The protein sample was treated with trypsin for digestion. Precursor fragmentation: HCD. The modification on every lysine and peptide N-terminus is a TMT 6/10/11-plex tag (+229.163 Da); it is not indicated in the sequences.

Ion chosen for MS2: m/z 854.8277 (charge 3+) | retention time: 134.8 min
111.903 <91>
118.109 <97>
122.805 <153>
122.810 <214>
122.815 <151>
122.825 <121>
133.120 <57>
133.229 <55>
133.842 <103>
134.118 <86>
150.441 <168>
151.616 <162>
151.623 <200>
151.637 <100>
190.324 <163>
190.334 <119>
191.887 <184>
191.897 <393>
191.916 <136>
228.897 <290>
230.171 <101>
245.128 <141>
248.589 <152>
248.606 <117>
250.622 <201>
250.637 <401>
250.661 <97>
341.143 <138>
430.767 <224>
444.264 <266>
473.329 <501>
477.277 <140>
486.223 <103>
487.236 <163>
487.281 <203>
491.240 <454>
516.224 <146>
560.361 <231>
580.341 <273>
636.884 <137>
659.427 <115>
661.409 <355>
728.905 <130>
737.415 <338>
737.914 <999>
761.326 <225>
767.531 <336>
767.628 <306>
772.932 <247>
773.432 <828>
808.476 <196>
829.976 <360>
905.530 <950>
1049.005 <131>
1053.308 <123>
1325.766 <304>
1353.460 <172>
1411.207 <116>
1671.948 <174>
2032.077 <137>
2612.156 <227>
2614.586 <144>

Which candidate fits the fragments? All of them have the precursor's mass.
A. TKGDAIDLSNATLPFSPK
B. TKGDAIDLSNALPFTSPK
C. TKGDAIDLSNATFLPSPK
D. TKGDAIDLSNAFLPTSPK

TKGDAIDLSNALPFTSPK, candidate B. Matching the b and y ions to the spectrum gives 7 for A, 10 for B, 7 for C and 8 for D.

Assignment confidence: confident
Marked peaks:
230.171 → intact tag
430.767 → b4 2+
444.264 → y6-H2O 2+
473.329 → y2
560.361 → y3
580.341 → b7 2+
636.884 → b8 2+
661.409 → y4
728.905 → b10-NH3 2+
737.415 → b10 2+
772.932 → b11 2+
808.476 → y5
905.530 → y6